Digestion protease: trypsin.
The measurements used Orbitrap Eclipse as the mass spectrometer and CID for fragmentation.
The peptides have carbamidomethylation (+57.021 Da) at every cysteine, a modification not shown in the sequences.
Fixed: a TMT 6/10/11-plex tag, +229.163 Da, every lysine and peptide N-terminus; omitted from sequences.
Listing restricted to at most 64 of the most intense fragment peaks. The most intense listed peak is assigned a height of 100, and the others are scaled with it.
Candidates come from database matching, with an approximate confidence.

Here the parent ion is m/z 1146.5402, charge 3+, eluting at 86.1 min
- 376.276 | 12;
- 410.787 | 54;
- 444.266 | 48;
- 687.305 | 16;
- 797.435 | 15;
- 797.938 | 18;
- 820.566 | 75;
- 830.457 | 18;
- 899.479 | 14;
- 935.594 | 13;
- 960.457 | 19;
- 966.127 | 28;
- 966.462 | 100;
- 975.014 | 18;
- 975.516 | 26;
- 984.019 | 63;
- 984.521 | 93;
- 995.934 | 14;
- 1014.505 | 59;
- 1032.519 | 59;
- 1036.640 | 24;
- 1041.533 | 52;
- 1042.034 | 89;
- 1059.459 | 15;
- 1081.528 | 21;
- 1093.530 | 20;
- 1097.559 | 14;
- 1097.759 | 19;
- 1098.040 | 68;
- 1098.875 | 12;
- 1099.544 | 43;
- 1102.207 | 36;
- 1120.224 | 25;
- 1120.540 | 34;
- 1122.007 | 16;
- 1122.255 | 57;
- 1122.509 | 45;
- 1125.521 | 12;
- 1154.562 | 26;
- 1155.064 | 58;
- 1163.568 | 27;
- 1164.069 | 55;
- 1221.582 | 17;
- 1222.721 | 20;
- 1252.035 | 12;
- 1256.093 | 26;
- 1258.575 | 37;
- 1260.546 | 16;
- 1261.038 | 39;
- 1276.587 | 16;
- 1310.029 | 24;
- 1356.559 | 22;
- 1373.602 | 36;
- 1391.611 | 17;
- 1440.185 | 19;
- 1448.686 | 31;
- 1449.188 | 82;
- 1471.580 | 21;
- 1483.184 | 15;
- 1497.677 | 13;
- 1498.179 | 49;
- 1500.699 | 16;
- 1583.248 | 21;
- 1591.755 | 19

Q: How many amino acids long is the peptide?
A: A total of 22 residues.

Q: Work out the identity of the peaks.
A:
- 376.276: y1
- 410.787: y3^2
- 444.266: b2
- 687.305: b10-H3PO4^2
- 797.435: y9^2
- 797.938: y9^2 M+1
- 820.566: y3
- 830.457: b5
- 899.479: b6-H3PO4
- 935.594: y4
- 975.014: y12-H2O^2
- 975.516: y12-NH3^2
- 984.019: y12^2
- 984.521: y12^2 M+1
- 1014.505: b7-H3PO4
- 1032.519: y13-H2O^2
- 1036.640: y5
- 1041.533: y13^2
- 1042.034: y13^2 M+1
- 1059.459: b16-H3PO4^2
- 1154.562: y15-H2O^2
- 1155.064: y15-NH3^2
- 1163.568: y15^2
- 1164.069: y15^2 M+1
- 1222.721: y6
- 1258.575: b9-H3PO4
- 1260.546: b19-H3PO4^2
- 1261.038: b19-H3PO4^2 M+1
- 1356.559: b9
- 1373.602: b10-H3PO4
- 1448.686: y20-H3PO4^2
- 1449.188: y20-H3PO4^2 M+1
- 1471.580: b10
- 1497.677: y20^2

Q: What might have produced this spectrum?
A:
#1 VDTRES(ph)DEDDLMENEQWTDSKK | fairly high
#2 VDT(ph)RESDEDDLMENEQWTDSKK | very low
Same sequence; the site is what is uncertain.

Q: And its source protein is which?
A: RNA-binding protein, putative (PF3D7_1004400, Q8IJZ3), residues 847 to 868.

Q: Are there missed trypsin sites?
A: 2 in total, after R4 and K21.

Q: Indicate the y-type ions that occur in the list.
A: y1, y3, y4, y5, y6, y9, y12, y13, y15 and y20.

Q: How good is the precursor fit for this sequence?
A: Computed m/z 1146.5389, giving +1.1 ppm error.